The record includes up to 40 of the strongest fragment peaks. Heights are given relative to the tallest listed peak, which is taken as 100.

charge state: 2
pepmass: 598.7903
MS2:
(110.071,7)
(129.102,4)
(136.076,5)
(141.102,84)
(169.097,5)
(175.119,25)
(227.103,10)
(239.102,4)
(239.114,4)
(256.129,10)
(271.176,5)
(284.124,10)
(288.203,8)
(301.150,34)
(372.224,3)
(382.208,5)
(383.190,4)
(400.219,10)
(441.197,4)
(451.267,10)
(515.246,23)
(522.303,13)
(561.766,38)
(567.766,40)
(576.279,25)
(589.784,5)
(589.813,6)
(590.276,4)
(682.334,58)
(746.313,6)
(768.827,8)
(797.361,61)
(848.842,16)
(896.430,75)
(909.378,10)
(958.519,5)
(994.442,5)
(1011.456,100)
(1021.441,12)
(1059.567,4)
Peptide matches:
* K[Carbamidomethyl]DVDC[Carbamidomethyl]AYLR (weak)
* [Carbamidomethyl]-KDVDC[Carbamidomethyl]AYLR (very weak)
Neutral mass: 1195.566 Da
What each peak is for the first candidate:
  136.08 imm Y
  175.12 y1
  271.18 y2-NH3
  284.12 b2-NH3
  288.20 y2
  301.15 b2
  372.22 a3
  382.21 b3-H2O
  383.19 b3-NH3
  400.22 b3
  451.27 y3
  515.25 b4
  522.30 y4
  589.78 p-H2O²⁺
  590.28 p-NH3²⁺
  682.33 y5
  746.31 b6
  797.36 y6
  896.43 y7
  909.38 b7
  1011.46 y8

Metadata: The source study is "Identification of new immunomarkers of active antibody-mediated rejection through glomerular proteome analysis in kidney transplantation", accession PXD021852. Species: Homo sapiens. Sample details: material: laser-microdissected glomeruli from FFPE kidney allograft biopsy. Cleaved with trypsin. Instrument for these spectra: Orbitrap Fusion Lumos.